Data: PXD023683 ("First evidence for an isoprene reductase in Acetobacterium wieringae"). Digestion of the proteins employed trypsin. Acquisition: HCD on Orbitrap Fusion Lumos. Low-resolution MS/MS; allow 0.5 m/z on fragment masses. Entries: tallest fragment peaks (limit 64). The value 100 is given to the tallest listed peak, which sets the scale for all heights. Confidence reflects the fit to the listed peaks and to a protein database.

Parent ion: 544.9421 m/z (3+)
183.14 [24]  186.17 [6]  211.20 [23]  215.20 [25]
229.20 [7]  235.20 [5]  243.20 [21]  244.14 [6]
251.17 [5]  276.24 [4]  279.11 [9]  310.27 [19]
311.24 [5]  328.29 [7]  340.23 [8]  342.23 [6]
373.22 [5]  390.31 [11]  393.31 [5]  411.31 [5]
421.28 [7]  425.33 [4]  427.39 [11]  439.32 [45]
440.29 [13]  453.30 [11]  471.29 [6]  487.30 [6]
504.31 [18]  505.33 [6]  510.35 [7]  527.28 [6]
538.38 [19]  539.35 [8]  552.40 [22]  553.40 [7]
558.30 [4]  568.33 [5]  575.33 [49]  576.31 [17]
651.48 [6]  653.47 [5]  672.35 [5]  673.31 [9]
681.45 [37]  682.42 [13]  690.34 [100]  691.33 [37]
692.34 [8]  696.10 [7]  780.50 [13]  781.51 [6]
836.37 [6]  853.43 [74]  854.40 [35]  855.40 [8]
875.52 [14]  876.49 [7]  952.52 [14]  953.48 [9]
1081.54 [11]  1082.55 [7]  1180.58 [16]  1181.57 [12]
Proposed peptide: LEPIVEVYDANNEK (confident, 99%)
Mods: none
Molecular formula: C72H113N17O26
Calculated monoisotopic mass: 1631.8043 Da
Share of listed intensity explained: 69%
Backbone bonds with an ion: 11 of 13
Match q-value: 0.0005
What each peak is:
| m/z | ion |
|---|---|
| 215.20 | a2 |
| 243.20 | b2 |
| 276.24 | y2 |
| 340.23 | b3 |
| 373.22 | y3-NH3 |
| 390.31 | y3 |
| 425.33 | a4 |
| 427.39 | y7++ |
| 453.30 | b4 |
| 487.30 | y4-NH3 |
| 504.31 | y4 |
| 505.33 | y4 isotope |
| 552.40 | b5 |
| 553.40 | b5 isotope |
| 558.30 | y5-NH3 |
| 575.33 | y5 |
| 576.31 | y5 isotope |
| 653.47 | a6 |
| 672.35 | y6-H2O |
| 673.31 | y6-NH3 |
| 681.45 | b6 |
| 682.42 | b6 isotope |
| 690.34 | y6 |
| 691.33 | y6 isotope |
| 696.10 | y12++ |
| 780.50 | b7 |
| 781.51 | b7 isotope |
| 836.37 | y7-NH3 |
| 853.43 | y7 |
| 854.40 | y7 isotope |
| 952.52 | y8 |
| 953.48 | y8 isotope |
| 1081.54 | y9 |
| 1082.55 | y9 isotope |
| 1180.58 | y10 |
| 1181.57 | y10 isotope |